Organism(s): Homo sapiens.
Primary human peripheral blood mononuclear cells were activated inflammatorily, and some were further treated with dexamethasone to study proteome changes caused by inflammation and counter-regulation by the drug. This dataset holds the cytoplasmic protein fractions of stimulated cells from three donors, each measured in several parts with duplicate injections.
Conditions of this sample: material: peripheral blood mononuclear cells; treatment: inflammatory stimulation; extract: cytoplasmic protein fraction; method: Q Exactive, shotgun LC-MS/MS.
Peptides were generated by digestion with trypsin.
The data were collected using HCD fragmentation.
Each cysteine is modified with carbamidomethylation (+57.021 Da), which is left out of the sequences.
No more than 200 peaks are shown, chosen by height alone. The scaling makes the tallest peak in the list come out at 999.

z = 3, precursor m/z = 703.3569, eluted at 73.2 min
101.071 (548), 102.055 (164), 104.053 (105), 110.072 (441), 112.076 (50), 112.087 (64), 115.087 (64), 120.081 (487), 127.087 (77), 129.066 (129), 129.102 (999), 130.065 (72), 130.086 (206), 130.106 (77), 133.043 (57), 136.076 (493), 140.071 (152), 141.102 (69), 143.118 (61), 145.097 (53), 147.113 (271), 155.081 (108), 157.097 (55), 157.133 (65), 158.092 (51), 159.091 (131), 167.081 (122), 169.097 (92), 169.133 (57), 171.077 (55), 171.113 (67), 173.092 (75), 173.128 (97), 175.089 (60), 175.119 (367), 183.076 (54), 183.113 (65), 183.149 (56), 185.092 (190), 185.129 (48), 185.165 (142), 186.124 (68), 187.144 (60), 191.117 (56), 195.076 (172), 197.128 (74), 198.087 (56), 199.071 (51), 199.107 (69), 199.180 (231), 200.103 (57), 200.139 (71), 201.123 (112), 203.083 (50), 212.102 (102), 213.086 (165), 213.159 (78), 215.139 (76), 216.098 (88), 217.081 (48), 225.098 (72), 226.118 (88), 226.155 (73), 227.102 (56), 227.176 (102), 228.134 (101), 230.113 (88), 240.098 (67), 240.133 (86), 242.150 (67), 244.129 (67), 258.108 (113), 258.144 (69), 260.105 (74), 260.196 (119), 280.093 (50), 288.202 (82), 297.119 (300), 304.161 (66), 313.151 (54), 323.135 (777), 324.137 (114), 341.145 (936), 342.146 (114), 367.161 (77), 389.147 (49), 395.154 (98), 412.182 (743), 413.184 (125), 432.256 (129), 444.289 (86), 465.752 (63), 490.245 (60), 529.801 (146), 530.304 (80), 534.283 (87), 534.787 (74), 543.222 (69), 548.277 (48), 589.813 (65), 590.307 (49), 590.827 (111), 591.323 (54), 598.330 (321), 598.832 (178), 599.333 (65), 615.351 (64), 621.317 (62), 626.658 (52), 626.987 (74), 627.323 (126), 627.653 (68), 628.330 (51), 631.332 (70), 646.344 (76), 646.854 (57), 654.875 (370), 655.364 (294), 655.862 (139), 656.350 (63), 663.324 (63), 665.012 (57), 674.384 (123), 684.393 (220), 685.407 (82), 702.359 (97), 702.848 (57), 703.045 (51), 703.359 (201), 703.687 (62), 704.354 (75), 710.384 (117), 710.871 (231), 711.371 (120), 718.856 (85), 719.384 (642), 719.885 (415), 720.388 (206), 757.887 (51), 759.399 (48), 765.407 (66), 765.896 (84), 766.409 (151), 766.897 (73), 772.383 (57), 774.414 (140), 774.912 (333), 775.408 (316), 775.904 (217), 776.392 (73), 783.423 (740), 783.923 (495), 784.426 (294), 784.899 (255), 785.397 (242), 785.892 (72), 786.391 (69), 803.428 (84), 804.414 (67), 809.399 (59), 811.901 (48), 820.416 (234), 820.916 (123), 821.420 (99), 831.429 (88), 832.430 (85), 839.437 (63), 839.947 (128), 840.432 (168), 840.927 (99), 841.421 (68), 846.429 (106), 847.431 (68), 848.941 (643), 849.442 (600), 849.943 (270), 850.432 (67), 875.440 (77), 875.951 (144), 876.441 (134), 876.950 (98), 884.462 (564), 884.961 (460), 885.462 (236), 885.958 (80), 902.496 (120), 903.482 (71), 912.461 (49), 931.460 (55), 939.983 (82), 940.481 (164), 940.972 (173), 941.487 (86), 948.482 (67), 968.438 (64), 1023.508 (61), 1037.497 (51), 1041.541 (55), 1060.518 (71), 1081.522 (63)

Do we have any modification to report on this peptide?
Yes: cyclisation to pyroglutamate on the N-terminus.

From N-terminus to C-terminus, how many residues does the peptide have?
Residues: 17.

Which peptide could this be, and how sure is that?
* (pyro)-QTQAMQELHRVELEREK (confidence 99%)

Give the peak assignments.
147.113: y1
432.256: y3
674.384: y5
803.428: y6
902.496: y7
529.801: y8(2+)
598.330: y9(2+)
654.875: y10(2+)
783.423: y12(2+)
848.941: y13(2+)
884.462: y14(2+)
948.482: y15(2+)
213.086: b2
341.145: b3
412.182: b4
543.222: b5
129.102: y1-H2O
130.086: y1-NH3
258.144: y2-H2O
589.813: y9-NH3(2+)
710.384: y11-H2O(2+)
774.414: y12-H2O(2+)
774.912: y12-NH3(2+)
840.432: y13-NH3(2+)
875.951: y14-NH3(2+)
939.983: y15-NH3(2+)
195.076: b2-H2O
323.135: b3-H2O
395.154: b4-NH3
185.092: a2
313.151: a3
703.359: prec(3+)
175.089: internal AM-CO
200.103: internal QA
203.083: internal AM
212.102: internal TQ-H2O
230.113: internal TQ
240.098: internal QE-H2O
258.108: internal QE
260.105: internal MQ
389.147: internal MQE
101.071: Imm-Q
102.055: Imm-E
104.053: Imm-M
110.072: Imm-H
112.087: Imm-R-NH3
130.106: y1-H2O isotope
324.137: b3-H2O isotope
342.146: b3 isotope
413.184: b4 isotope
530.304: y8(2+) isotope
598.832: y9(2+) isotope
599.333: y9(2+) 2nd isotope
775.408: y12-NH3(2+) isotope
775.904: y12-NH3(2+) 2nd isotope
783.923: y12(2+) isotope
784.426: y12(2+) 2nd isotope
840.927: y13-NH3(2+) isotope
841.421: y13-NH3(2+) 2nd isotope
849.442: y13(2+) isotope
849.943: y13(2+) 2nd isotope
884.961: y14(2+) isotope
885.462: y14(2+) 2nd isotope
885.958: y14(2+) 3rd isotope
940.481: y15-NH3(2+) isotope